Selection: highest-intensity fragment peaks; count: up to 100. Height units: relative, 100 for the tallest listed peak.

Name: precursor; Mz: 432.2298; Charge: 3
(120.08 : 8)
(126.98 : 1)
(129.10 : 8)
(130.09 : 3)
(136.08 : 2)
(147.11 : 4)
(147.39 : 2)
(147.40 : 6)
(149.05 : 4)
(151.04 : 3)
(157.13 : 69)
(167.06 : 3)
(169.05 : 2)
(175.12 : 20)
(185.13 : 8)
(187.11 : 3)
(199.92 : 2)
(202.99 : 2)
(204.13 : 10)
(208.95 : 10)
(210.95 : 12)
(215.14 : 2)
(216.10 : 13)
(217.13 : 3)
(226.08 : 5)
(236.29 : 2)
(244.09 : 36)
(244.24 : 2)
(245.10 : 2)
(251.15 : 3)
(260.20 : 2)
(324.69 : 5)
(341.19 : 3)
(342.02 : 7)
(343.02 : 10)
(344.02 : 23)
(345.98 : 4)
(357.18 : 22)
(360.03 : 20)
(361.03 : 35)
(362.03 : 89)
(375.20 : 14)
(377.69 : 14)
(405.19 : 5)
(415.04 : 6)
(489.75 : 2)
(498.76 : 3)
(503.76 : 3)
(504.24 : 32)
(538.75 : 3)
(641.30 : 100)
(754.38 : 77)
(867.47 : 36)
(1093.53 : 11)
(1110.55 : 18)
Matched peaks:
| m/z | ion |
|---|---|
| 175.12 | y1 |
| 375.20 | y3 |
| 504.24 | y4 |
| 641.30 | y5 |
| 754.38 | y6 |
| 377.69 | y6(2+) |
| 867.47 | y7 |
| 498.76 | y8(2+) |
| 1110.55 | y9 |
| 185.13 | b2 |
| 489.75 | y8-H2O(2+) |
| 1093.53 | y9-NH3 |
| 157.13 | a2 |
| 216.10 | NE-CO internal |
| 226.08 | NE-H2O internal |
| 244.09 | NE internal |
| 251.15 | LH internal |
| 357.18 | INE internal |
Best hit: AINEILHEAER (prob. 99%)
PTMs: none
Molecular formula: C55H91N17O19
Monoisotopic mass: 1293.6677 Da
Error: -0.1 ppm
Cleavages seen: 8 of 10
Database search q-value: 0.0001
Species: Trichoplusia ni
Observed mass: 1293.668 Da
Order not fixed by the main ion series: A1-I2, A9-E10

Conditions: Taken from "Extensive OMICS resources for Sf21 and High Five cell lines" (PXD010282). The study's record names Spodoptera frugiperda and Trichoplusia ni. The sample: strain: High Five; material: cells; extract: tryptic peptides, high pH reversed-phase prefractionated; method: MaxQuant Andromeda peak list, HCD FTMS. The peptides come from proteins digested with trypsin. Note that fragments of known charge are reported as if singly charged.